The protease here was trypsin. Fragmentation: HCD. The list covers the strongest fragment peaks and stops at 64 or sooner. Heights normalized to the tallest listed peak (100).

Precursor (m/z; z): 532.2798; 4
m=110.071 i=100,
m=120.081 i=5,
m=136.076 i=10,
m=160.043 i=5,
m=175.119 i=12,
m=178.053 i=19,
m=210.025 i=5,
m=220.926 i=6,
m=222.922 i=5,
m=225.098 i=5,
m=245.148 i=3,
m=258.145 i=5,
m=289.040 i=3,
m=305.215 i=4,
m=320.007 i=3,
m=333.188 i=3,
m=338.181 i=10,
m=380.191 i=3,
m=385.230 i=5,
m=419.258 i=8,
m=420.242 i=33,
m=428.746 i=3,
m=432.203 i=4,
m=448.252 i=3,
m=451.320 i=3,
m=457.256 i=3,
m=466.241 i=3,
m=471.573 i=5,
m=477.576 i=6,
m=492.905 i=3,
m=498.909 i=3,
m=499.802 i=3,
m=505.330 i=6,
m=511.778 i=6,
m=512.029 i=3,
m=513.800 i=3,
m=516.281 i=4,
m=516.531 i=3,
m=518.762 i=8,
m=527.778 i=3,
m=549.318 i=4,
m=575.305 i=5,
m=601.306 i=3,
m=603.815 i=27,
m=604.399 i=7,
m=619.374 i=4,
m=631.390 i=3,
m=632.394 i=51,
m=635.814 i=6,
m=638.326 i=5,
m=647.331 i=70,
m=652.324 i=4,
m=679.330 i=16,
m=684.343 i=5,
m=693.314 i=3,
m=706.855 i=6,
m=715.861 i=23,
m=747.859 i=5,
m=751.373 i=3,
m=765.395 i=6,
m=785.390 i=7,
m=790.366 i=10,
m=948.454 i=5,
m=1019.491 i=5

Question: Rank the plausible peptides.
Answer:
  [+304.2071]-DIVHSGLAYTM[+15.9949]ERSAR (confident, 99%)

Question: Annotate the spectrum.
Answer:
110.071 → imm(H)
136.076 → imm(Y)
175.119 → y(1)
225.098 → int. HS
245.148 → y(4) 2+
258.145 → int. SGL
305.215 → intact tag
333.188 → y(3)
385.230 → b(4) 2+
420.242 → b(1)
428.746 → b(5) 2+
448.252 → b(6)-H2O 2+
457.256 → b(6) 2+
498.909 → y(13) 3+
505.330 → a(2)
513.800 → b(7) 2+
516.281 → precursor-CH4SO 4+
516.531 → precursor-CH4SO 4+ M+1
527.778 → precursor-H2O 4+
549.318 → b(8) 2+
601.306 → y(5)-NH3
603.815 → y(11)-CH4SO 2+
604.399 → a(3)
632.394 → b(3)
635.814 → y(11) 2+
647.331 → y(12)-CH4SO 2+
679.330 → y(12) 2+
715.861 → y(13)-CH4SO 2+
747.859 → y(13) 2+